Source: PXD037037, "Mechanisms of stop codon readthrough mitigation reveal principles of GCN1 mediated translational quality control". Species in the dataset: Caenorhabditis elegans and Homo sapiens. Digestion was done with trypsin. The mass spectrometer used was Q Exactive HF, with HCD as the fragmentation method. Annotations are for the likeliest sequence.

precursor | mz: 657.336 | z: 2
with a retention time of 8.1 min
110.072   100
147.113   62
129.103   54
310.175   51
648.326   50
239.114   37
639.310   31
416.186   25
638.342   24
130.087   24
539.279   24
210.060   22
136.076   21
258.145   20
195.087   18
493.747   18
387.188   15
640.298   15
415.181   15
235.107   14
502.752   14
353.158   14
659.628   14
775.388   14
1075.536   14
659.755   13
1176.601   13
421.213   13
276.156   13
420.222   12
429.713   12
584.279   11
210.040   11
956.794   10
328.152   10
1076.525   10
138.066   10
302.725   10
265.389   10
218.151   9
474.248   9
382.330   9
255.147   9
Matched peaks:
ion	m/z
y1 +K	147.11
y2 +Y	310.18
y4 +TQ	539.28
y5 +V	638.34
y8 +NHK[+58.0055]	1075.54
y9 +T	1176.60
b2 +HT	239.11
b3 +N	353.16
b6 +HK[+58.0055]V	775.39
b8^2 +TQ	502.75
b9^2 +Y	584.28
y1-H2O	129.10
y1-NH3	130.09
y3-H2O	420.22
y3-NH3	421.21
b7-H2O^2	429.71
b8-H2O^2	493.75
precursor-H2O^2	648.33
imm H	110.07
imm Y	136.08
Suggested sequence: HTNHK[+58.0055]VTQYK
How sure: 0.75
Observed mass: 1312.657 Da